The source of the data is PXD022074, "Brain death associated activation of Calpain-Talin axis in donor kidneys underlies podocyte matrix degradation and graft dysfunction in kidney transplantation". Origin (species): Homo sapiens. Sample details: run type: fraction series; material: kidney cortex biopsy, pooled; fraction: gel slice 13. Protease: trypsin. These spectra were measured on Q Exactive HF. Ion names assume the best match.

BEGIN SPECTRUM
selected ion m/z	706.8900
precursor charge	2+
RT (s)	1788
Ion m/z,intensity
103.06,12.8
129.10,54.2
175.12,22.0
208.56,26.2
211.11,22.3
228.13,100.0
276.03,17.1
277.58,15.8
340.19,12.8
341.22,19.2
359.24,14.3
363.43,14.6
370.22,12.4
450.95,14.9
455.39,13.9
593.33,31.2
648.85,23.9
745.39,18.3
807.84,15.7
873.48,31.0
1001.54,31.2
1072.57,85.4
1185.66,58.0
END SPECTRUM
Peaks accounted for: 175.12 = y1, 359.24 = y3, 745.39 = y6, 873.48 = y7, 1001.54 = y8, 1072.57 = y9, 1185.66 = y10, 593.33 = y10^2+, 228.13 = b2, 341.22 = b3, 648.85 = y11-17^2+, 211.11 = b2-17
Possible identities:
- VQLAQKEQELAR | 0.90
Mods: none
Formula: C60H105N19O20
Precursor error: -9.1 ppm
Intensity explained: 68%
Source protein: Kazrin (KAZN, Q674X7)
Location: 122-133
Species: Homo sapiens
Order not shown by the fragments: V1-Q2, E7-E9, L10-A11